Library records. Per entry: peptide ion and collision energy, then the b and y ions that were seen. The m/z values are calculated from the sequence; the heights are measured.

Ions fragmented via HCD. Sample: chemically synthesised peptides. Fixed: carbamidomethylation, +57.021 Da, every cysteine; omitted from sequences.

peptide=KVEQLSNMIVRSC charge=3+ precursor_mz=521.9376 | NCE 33
179.048 | 0.04 y1
228.171 | 0.01 b2
266.081 | 0.05 y2
299.682 | 0.01 b5 2+
317.671 | 0.02 y5 2+
343.198 | 0.03 b6 2+
357.213 | 0.02 b3
422.182 | 0.13 y3
465.739 | 0.03 b8 2+
485.272 | 0.10 b4
521.250 | 1.00 y4
598.356 | 0.07 b5
634.334 | 0.46 y5
685.388 | 0.03 b6
765.375 | 0.13 y6
799.431 | 0.18 b7
879.418 | 0.06 y7
930.471 | 0.09 b8
966.450 | 0.01 y8

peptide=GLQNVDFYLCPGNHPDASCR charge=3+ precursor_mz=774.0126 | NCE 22
171.113 | 0.06 b2
299.171 | 0.10 b3
413.214 | 0.07 b4
493.219 | 0.02 y4
507.215 | 0.01 y9 2+
512.283 | 0.22 b5
555.741 | 0.24 y10 2+
627.310 | 0.03 b6
635.756 | 0.23 y11 2+
692.298 | 0.22 y12 2+
705.298 | 0.06 y6
773.830 | 0.37 y13 2+
842.357 | 0.02 y7
847.364 | 0.28 y14 2+
904.878 | 1.00 y15 2+
937.441 | 0.03 b8
954.412 | 0.17 y16 2+
1011.433 | 0.35 y17 2+
1050.526 | 0.03 b9
1075.463 | 0.05 y18 2+
1110.474 | 0.06 y10
1210.556 | 0.02 b10
1270.505 | 0.01 y11

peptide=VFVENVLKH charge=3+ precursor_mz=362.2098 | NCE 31
156.077 | 1.00 y1
247.144 | 0.28 b2
284.172 | 0.25 y2
305.687 | 0.03 y5 2+
370.208 | 0.08 y6 2+
397.256 | 0.17 y3
419.743 | 0.16 y7 2+
493.277 | 0.05 y8 2+
496.324 | 0.09 y4
589.298 | 0.03 b5
610.367 | 0.22 y5
739.410 | 0.35 y6
838.478 | 0.05 y7

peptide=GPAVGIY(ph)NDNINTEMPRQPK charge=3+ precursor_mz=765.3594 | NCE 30
147.113 | 0.03 y1
155.081 | 0.29 b2
226.119 | 0.79 b3
244.166 | 0.13 y2
313.193 | 0.02 y5 2+
325.187 | 0.22 b4
372.224 | 0.02 y3
378.713 | 0.03 y6 2+
382.208 | 0.04 b5
443.234 | 0.01 y7 2+
493.758 | 0.03 y8 2+
495.293 | 0.05 b6
528.325 | 0.03 y4
550.779 | 0.05 y9 2+
625.378 | 0.38 y5
664.343 | 0.10 y11 2+
721.856 | 0.04 y12 2+
756.419 | 0.18 y6
778.878 | 0.10 y13 2+
885.461 | 0.10 y7
900.393 | 0.24 y14 2+
956.935 | 0.12 y15 2+
967.392 | 0.03 b9
985.445 | 1.00 y16 2+
1034.980 | 0.16 y17 2+
1070.498 | 0.10 y18 2+
1081.435 | 0.04 b10
1100.552 | 0.21 y9
1194.519 | 0.02 b11
1213.636 | 0.03 y10
1327.679 | 0.03 y11
1442.706 | 0.02 y12

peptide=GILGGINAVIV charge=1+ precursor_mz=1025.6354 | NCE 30
231.170 | 0.16 y2
284.197 | 0.20 b3
341.218 | 0.29 b4
398.240 | 1.00 b5
511.324 | 0.25 b6
625.367 | 0.49 b7
696.404 | 0.64 b8
795.472 | 0.70 b9

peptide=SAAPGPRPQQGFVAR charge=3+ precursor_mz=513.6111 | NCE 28
159.076 | 0.21 b2
230.114 | 0.07 b3
549.314 | 0.02 y5
578.323 | 0.12 y10 2+
606.833 | 0.21 y11 2+
647.339 | 0.02 b13 2+
655.360 | 1.00 y12 2+
690.878 | 0.13 y13 2+

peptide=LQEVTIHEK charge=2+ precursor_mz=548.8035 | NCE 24
147.113 | 0.12 y1
242.150 | 0.52 b2
276.155 | 0.06 y2
371.193 | 0.12 b3
413.214 | 0.06 y3
470.261 | 0.06 b4
492.261 | 0.21 y8 2+
526.298 | 0.06 y4
627.346 | 0.21 y5
726.414 | 0.18 y6
821.452 | 0.06 b7
855.457 | 1.00 y7
950.494 | 0.06 b8
983.516 | 0.06 y8

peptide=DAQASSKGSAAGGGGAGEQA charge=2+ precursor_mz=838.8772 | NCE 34
187.071 | 0.71 b2
218.114 | 0.83 y2
315.130 | 1.00 b3
386.167 | 0.77 b4
404.178 | 0.15 y4
473.199 | 0.19 b5
475.215 | 0.06 y5
516.241 | 0.05 b12 2+
532.236 | 0.10 y6
560.231 | 0.06 b6
573.263 | 0.11 b14 2+
601.773 | 0.26 b15 2+
637.292 | 0.09 b16 2+
646.279 | 0.09 y8
703.301 | 0.19 y9
745.348 | 0.10 b8
774.338 | 0.14 y10
832.380 | 0.20 b9
845.375 | 0.05 y11
903.417 | 0.17 b10
974.454 | 0.12 b11
1031.475 | 0.07 b12
1088.497 | 0.06 b13
1117.523 | 0.09 y14
1145.518 | 0.14 b14
1202.540 | 0.20 b15
1204.555 | 0.12 y15
1273.577 | 0.17 b16
1291.587 | 0.11 y16
1362.624 | 0.07 y17
1459.641 | 0.10 b18

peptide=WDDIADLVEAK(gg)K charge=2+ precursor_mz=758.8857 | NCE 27
147.113 | 0.08 y1
302.114 | 0.16 b2
389.251 | 0.10 y2
417.140 | 0.47 b3
460.288 | 0.17 y3
530.225 | 0.14 b4
550.819 | 0.01 y9 2+
589.330 | 0.33 y4
601.262 | 0.08 b5
608.333 | 0.06 y10 2+
665.846 | 0.04 y11 2+
688.399 | 0.34 y5
716.289 | 0.09 b6
801.483 | 0.24 y6
829.373 | 0.07 b7
916.510 | 0.53 y7
928.441 | 0.05 b8
987.547 | 1.00 y8
1057.484 | 0.03 b9
1100.631 | 0.19 y9
1128.521 | 0.02 b10
1215.658 | 0.33 y10
1330.685 | 0.17 y11
1370.659 | 0.05 b11

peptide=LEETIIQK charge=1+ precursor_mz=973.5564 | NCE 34
147.113 | 0.09 y1
243.134 | 0.61 b2
275.171 | 0.34 y2
372.177 | 0.38 b3
388.255 | 0.72 y3
473.224 | 1.00 b4
501.340 | 0.18 y4
586.308 | 0.51 b5
602.387 | 0.17 y5
699.392 | 0.12 b6
731.430 | 0.13 y6
827.451 | 0.02 b7
860.472 | 0.03 y7

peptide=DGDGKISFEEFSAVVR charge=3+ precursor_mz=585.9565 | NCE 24
173.056 | 0.09 b2
175.119 | 0.06 y1
266.166 | 0.06 y5 2+
274.187 | 0.14 y2
288.083 | 0.09 b3
339.700 | 0.21 y6 2+
373.256 | 0.26 y3
404.222 | 0.03 y7 2+
410.695 | 0.02 b8 2+
444.293 | 0.46 y4
468.743 | 0.02 y8 2+
473.199 | 0.05 b5
475.217 | 0.14 b9 2+
531.325 | 1.00 y5
539.738 | 0.24 b10 2+
542.277 | 0.02 y9 2+
613.272 | 0.07 b11 2+
656.788 | 0.09 b12 2+
673.315 | 0.12 b7
678.393 | 0.58 y6
706.383 | 0.01 y12 2+
734.893 | 0.13 y13 2+
792.407 | 0.13 y14 2+
807.436 | 0.28 y7
820.384 | 0.16 b8
820.918 | 0.02 y15 2+
936.479 | 0.06 y8
949.426 | 0.21 b9
1078.469 | 0.37 b10
1170.579 | 0.01 y10
1225.537 | 0.02 b11